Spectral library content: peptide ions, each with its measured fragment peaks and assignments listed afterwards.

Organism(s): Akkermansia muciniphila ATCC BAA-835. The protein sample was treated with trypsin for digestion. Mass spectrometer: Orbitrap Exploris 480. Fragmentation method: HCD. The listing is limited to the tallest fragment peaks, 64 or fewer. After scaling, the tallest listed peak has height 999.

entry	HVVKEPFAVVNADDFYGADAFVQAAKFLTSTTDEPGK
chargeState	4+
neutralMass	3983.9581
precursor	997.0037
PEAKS
1645.833;115 1490.200;177
1440.666;388[y27++ 13C] 1440.166;200[y27++]
1383.144;161[y26++] 1360.715;172
1348.126;370[y25++ 13C] 1347.632;203[y25++]
1290.617;233[y24++ 13C] 1290.126;129[y24++]
1232.609;161[y23++] 1229.667;181
1195.597;126[y11+] 1159.071;399[y22++]
1114.643;103 1106.616;164
1078.529;329 1077.549;523[y21++]
1074.519;81 1049.000;103
1048.519;110[y10+] 1014.039;94
1013.552;114 1007.563;222[b9+]
993.504;88 993.023;92
988.488;94 956.494;127[y18++ 13C]
955.996;89[y18++] 935.430;120[y9+]
916.451;78[b16++] 908.497;111[b8+]
900.514;192 889.444;147
888.940;116 834.928;115[b15++]
834.382;98[y8+] 823.418;999
787.436;158 761.389;298[b14++]
703.877;89[b13++] 673.377;79[b6-NH3+]
646.371;93[b12++] 610.844;105[b11++]
596.827;79 593.344;98[b5+]
560.308;146 553.822;311[b10++]
539.821;145 532.188;113
504.288;589[b9++] 490.290;328
454.753;210[b8++] 430.231;136[y4+]
412.216;78[y4-H2O+] 316.167;82[int. PFA]
301.187;391[y3+] 237.134;252[b2+]
209.140;118[a2+] 136.075;163[immonium Y]
129.102;238[y1-H2O+] 120.081;200[immonium F]
110.071;200[immonium H] 104.053;107
Probability: 99%

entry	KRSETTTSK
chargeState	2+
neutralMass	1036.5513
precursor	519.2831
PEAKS
909.466;296[y8+] 908.482;66
891.457;364[b8+] 873.443;247[b8-H2O+]
863.465;146[a8+] 847.424;62
804.421;373[b7+] 787.394;71[b7-NH3+]
786.414;322[b7-H2O+] 776.427;139[a7+]
769.396;40 761.405;43
760.388;141 753.364;111[y7+]
742.389;38 704.370;47
703.382;156[b6+] 686.356;52[b6-NH3+]
685.365;120[b6-H2O+] 659.347;79
617.317;33 602.330;70[b5+]
584.317;81[b5-H2O+] 537.287;79[y5+]
510.773;807[precursor-NH3++] 510.278;999[precursor-H2O++]
504.280;68 502.256;178
501.768;166 501.274;447[b4+]
497.270;278 492.267;49
488.769;69 488.261;221
484.245;50[b4-NH3+] 479.257;55
475.243;84 455.239;192[y8++]
446.231;99[b8++] 437.226;180[b8-H2O++]
436.243;82[y4+] 428.223;58
414.712;37 406.208;42
402.714;78[b7++] 393.708;49[b7-H2O++]
388.718;37 384.706;85
360.188;69 352.193;59[b6++]
335.192;206[y3+] 327.165;33
285.203;65[b2+] 281.053;46
268.173;45[b2-NH3+] 234.145;604[y2+]
216.133;142[y2-H2O+] 199.106;33
198.125;40 175.119;68
147.113;482[y1+] 130.087;246[y1-NH3+]
129.102;467[y1-H2O+] 101.108;54[a1+]
Probability: 99%

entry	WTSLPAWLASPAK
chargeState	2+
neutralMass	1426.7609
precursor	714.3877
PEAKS
1241.690;146[y12+] 1142.604;315
1140.642;378[y11+] 1074.071;413
1017.045;185 1002.526;97
1001.508;228 992.038;222
966.521;184 940.525;999[y9+]
916.000;101 914.811;155
914.485;155 900.462;90
899.974;102 893.456;87
891.475;186 891.145;244
890.801;205 872.470;102
857.465;104 843.470;96[y8+]
833.774;90 833.454;110
772.439;158[y7+] 762.726;135
762.402;240 762.068;302
759.385;229 708.407;95
688.344;922 591.293;252
586.356;110[y6+] 478.207;283
473.273;147[y5+] 470.766;91[y9++]
440.252;103 402.233;141[y4+]
359.239;101 357.156;363[b3-H2O+]
344.676;335 339.147;96
315.204;122[y3+] 288.135;178[b2+]
274.140;99 271.107;87
260.140;103[a2+] 256.130;101[int. ASP]
185.163;91 185.129;325
183.149;136 175.119;352
173.092;104 169.097;91
159.092;486[immonium W] 157.134;440
136.075;168 130.065;174
129.102;544[y1-H2O+] 120.081;209
110.071;327 104.053;89
102.055;124 101.071;102
Probability: 99%